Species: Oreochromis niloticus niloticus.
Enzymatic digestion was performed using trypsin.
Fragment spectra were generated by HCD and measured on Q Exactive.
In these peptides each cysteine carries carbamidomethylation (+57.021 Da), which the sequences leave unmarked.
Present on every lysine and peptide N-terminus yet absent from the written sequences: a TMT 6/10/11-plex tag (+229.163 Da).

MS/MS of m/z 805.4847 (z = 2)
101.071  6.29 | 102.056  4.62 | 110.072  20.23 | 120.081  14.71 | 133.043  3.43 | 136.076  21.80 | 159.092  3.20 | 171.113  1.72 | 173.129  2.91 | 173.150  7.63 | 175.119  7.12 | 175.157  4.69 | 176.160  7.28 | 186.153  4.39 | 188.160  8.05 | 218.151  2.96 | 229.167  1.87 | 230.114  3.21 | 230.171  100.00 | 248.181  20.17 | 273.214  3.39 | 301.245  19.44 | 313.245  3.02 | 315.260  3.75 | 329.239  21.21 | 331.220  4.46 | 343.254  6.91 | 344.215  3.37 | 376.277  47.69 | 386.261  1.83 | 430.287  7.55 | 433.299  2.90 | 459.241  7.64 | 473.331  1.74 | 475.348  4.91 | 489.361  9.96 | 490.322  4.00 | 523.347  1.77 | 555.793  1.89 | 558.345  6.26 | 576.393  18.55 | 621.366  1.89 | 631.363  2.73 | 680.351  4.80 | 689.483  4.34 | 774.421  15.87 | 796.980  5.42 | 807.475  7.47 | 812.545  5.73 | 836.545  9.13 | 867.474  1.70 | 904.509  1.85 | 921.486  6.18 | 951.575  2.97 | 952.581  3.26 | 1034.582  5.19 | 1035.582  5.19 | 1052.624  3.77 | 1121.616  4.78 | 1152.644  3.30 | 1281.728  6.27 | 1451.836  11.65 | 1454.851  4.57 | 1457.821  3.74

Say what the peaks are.
  376.277 y1
  489.361 y2
  576.393 y3
  689.483 y4
  836.545 y5
  951.575 y6
  1052.624 y7
  1281.728 y9
  329.239 b1
  430.287 b2
  558.345 b3
  774.421 b5
  921.486 b6
  1034.582 b7
  1121.616 b8
  301.245 a1
  101.071 Imm-Q
  120.081 Imm-F
  230.171 tag ion
  952.581 y6 13C
  1035.582 b7 13C

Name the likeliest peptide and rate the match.
VTQTDFISLK - 0.99

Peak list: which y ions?
y1, y2, y3, y4, y5, y6, y7 and y9.

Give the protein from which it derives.
Synaptojanin-1 (SYNJ1, A0A669EJG4), residues 98 to 107.